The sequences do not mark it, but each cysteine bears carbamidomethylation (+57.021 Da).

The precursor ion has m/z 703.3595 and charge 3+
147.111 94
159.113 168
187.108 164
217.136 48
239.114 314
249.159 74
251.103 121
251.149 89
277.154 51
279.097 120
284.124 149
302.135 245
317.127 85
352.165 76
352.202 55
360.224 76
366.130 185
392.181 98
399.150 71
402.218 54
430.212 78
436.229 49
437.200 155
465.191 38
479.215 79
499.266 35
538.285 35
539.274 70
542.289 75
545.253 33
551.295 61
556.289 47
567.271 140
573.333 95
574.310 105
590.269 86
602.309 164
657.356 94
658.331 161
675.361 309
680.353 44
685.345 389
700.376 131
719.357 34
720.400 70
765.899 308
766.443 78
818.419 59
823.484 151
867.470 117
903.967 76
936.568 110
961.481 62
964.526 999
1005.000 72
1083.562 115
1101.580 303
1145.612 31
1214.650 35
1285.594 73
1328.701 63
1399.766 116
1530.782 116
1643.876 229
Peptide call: VSDYIMANIHPFFGGVNVK (99%)
Calculated mass: 2107.0561 Da | Backbone bonds with an ion: 15 of 18 | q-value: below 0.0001 | From protein: glucan endo-1,3-beta-D-glucosidase (SMACR_00289, A0A8S9A6V4) | Position in protein: 579-597 | Taxon: Sordaria macrospora | Order taken from the database: G14-V16, N17-V18
Fragment annotation: 147.111 [y1]; 360.224 [y3]; 573.333 [y6]; 720.400 [y7]; 867.470 [y8]; 964.526 [y9]; 1101.580 [y10]; 551.295 [y10²⁺]; 1214.650 [y11]; 1328.701 [y12]; 1399.766 [y13]; 700.376 [y13²⁺]; 1530.782 [y14]; 765.899 [y14²⁺]; 1643.876 [y15]; 903.967 [y16²⁺]; 961.481 [y17²⁺]; 1005.000 [y18²⁺]; 187.108 [b2]; 302.135 [b3]; 465.191 [b4]; 284.124 [b3-H2O]; 159.113 [a2]; 437.200 [a4]; 249.159 [internal YI-CO]; 251.103 [internal DY-CO]; 251.149 [internal IH]; 277.154 [internal YI]; 279.097 [internal DY]; 317.127 [internal MAN]; 352.165 [internal FFG]; 366.130 [internal SDY]; 392.181 [internal DYI]; 430.212 [internal IMAN]; 436.229 [internal ANIH]; 479.215 [internal SDYI]

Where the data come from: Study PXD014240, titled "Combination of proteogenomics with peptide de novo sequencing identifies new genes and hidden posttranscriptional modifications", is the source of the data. The sample comes from Sordaria macrospora. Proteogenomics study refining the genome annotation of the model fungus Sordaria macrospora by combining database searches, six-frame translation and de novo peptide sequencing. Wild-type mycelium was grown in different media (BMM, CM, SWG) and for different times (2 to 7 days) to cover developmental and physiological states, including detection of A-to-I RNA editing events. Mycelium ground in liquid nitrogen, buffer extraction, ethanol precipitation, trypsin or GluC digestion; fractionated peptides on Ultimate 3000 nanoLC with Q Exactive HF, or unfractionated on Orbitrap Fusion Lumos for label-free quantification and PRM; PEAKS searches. The digest was prepared with trypsin.